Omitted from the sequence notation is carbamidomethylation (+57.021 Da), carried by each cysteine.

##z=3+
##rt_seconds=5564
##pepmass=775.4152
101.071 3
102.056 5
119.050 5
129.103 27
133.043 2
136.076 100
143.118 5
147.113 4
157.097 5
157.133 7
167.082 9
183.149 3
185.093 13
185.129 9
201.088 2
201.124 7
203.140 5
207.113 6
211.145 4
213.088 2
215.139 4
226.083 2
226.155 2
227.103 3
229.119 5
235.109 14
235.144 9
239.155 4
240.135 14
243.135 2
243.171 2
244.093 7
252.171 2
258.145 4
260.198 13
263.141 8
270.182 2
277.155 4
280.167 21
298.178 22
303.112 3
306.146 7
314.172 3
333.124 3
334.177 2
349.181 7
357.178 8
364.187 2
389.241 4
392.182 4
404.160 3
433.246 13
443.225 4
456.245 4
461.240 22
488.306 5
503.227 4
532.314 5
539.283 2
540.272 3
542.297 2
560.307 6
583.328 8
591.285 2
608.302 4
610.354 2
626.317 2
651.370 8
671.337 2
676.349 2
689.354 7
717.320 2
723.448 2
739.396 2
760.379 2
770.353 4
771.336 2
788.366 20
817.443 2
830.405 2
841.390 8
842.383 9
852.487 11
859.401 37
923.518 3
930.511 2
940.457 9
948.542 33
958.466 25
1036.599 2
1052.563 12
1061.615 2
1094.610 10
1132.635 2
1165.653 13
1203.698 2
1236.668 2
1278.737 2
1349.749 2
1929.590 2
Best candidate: QDLVTCAAVYAALPSIYVEKL, confident
PTMs: only the fixed ones; Chemical formula: C106H170N24O32S; Error: +4.5 ppm; Share of listed intensity explained: 73%; Backbone bonds with an ion: 14 of 20; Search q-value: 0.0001; Order not fixed by the main ion series: Q1-D2, T5-C6, P14-I16, K20-L21
Annotation: 101.071: a1; 102.056: E immonium; 133.043: C(cam) immonium; 136.076: Y immonium; 157.097: int(PS-CO); 157.133: int(AL-CO); 167.082: int(PS-H2O); 183.149: int(LP-CO); 185.093: int(PS); 185.129: int(AL); 201.124: int(VT); 207.113: int(YA-CO); 211.145: int(LP); 226.083: b2-H2O; 229.119: int(DL); 235.109: int(YA); 235.144: int(VY-CO); 240.135: int(EK-H2O); 243.171: y2-NH3; 244.093: b2; 258.145: int(EK); 260.198: y2; 263.141: int(VY); 277.155: int(IY); 280.167: int(LPS-H2O); 298.178: int(LPS); 303.112: int(CAA); 306.146: int(YAA); 333.124: int(TCA); 334.177: int(AVY); 357.178: b3; 364.187: int(SIY); 389.241: y3; 392.182: int(YVE); 404.160: int(TCAA); 456.245: b4; 461.240: int(PSIY); 488.306: y4; 539.283: b5-H2O; 540.272: b5-NH3; 560.307: int(PSIYV); 651.370: y5; 689.354: int(PSIYVE); 717.320: b6; 770.353: b7-H2O; 771.336: b7-NH3; 788.366: b7; 841.390: b8-H2O; 842.383: b8-NH3; 859.401: b8; 940.457: b9-H2O; 948.542: y8; 958.466: b9; 1061.615: y9; 1203.698: y11; 1349.749: y12-NH3

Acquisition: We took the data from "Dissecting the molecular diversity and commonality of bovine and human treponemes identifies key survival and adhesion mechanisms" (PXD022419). Digestion protease: trypsin. The mass spectrometer was Q Exactive.